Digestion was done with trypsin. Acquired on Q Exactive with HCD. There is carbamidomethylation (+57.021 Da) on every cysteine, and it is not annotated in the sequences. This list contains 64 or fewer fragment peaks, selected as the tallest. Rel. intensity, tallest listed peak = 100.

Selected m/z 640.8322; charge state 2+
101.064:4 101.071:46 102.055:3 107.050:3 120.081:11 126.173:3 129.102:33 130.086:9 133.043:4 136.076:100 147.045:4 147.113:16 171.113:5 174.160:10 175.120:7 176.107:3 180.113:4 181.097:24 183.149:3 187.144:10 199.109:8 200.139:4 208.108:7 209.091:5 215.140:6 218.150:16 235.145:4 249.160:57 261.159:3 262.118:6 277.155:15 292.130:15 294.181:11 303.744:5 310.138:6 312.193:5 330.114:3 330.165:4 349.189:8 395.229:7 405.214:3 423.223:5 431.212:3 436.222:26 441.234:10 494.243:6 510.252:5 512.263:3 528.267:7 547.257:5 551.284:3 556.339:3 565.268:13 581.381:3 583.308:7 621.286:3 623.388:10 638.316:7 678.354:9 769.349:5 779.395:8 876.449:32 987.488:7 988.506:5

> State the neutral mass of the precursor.
1279.650 Da = 2 × (m/z − 1.00728).

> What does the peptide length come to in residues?
Its length is 11 residues.

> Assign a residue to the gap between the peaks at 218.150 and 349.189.
Delta = 131.039; match: methionine (M) (residue mass 131.040).

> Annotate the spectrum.
147.113: y1
218.150: y2
349.189: y3
436.222: y4
565.268: y5
678.354: y6
779.395: y7
876.449: y8
277.155: b2
405.214: b3
129.102: y1-H2O
130.086: y1-NH3
200.139: y2-H2O
547.257: y5-H2O
987.488: y9-NH3
494.243: y9-NH3(2+)
249.160: a2
171.113: int. PT-CO
181.097: int. PT-H2O
187.144: int. TL-CO
199.109: int. PT
215.140: int. TL
292.130: int. YQ
294.181: int. PTL-H2O
312.193: int. PTL
330.165: int. LES
431.212: int. TLES
441.234: int. PTLE
528.267: int. PTLES
101.071: Imm-Q
102.055: Imm-E
136.076: Imm-Y

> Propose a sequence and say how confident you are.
{"LYQPTLESMAK": 0.99}

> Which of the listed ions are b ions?
b2 and b3.

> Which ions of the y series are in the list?
y1, y2, y3, y4, y5, y6, y7 and y8.

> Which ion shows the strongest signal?
The peak at m/z 136.076 is Imm-Y: the immonium ion of tyrosine.

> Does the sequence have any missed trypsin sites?
Missed sites: 0.